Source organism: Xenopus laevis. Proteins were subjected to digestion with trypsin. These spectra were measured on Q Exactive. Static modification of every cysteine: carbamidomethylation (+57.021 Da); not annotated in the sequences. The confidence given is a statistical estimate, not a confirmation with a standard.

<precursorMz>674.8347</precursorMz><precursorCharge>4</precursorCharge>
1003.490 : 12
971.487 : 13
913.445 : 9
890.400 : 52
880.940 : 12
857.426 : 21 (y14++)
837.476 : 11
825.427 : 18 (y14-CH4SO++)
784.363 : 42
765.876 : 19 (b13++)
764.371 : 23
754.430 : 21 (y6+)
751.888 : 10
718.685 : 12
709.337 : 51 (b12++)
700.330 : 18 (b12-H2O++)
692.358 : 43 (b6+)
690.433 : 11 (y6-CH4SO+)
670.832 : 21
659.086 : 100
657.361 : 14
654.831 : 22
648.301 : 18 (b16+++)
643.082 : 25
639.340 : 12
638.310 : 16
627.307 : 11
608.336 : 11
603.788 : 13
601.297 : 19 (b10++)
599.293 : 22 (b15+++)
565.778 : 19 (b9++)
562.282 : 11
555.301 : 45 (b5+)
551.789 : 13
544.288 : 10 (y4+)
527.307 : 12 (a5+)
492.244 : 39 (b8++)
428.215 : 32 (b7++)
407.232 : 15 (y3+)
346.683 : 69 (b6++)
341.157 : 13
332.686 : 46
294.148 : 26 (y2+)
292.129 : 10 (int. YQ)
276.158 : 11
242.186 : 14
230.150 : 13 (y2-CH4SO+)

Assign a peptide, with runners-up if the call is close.
NRGNLHYQFASELHQM[Oxidation]PIHLM[Oxidation]K, probability 99%

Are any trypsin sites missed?
1 in total, after R2.

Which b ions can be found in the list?
b5, b6, b7, b8, b9, b10, b12, b13, b15 and b16.

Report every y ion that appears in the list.
y2, y3, y4, y6 and y14.